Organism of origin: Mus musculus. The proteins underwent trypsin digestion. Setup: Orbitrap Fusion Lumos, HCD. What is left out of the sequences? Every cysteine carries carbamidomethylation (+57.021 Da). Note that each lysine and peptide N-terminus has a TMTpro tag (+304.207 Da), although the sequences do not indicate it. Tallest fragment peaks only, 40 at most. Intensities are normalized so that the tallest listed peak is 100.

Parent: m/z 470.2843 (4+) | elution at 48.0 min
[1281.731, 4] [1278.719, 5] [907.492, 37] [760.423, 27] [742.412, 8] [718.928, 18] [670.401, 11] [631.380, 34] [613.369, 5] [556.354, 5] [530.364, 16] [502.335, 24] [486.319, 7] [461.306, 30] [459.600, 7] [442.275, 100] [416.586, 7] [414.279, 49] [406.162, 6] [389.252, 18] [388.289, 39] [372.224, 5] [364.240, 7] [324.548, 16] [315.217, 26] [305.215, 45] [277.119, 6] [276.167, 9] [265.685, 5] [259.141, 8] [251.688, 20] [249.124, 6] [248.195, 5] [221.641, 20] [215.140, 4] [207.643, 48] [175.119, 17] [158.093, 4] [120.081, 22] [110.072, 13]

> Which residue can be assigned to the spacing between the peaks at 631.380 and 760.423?
The gap comes to 129.043. The residue that fits is glutamate (E), residue mass 129.043.

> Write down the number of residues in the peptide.
10 residues in total.

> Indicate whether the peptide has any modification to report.
The answer is no.

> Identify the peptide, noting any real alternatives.
  HPKFEEILTR, 0.99

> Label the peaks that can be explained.
442.275 (b1), 414.279 (a1), 305.215 (tag ion), 907.492 (y7), 631.380 (y5), 760.423 (y6), 502.335 (y4), 120.081 (F immonium), 221.641 (b1++), 389.252 (y3), 718.928 (y9++), 175.119 (y1), 530.364 (int PK), 324.548 (b3+++), 110.072 (H immonium), 670.401 (y8++), 276.167 (y2), 742.412 (y6-H2O), 259.141 (y2-NH3), 486.319 (b3++), 416.586 (b5+++), 459.600 (b6+++), 277.119 (int FE), 406.162 (int FEE), 249.124 (int FE-CO), 613.369 (y5-H2O), 372.224 (y3-NH3), 215.140 (int LT), 158.093 (y1-NH3)

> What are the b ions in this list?
b1, b3, b5 and b6.

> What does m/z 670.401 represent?
The identity of the m/z 670.401 peak is y8++: the last 8 residues (KFEEILTR), charge 2+.

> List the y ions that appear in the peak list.
y1, y2, y3, y4, y5, y6, y7, y8 and y9.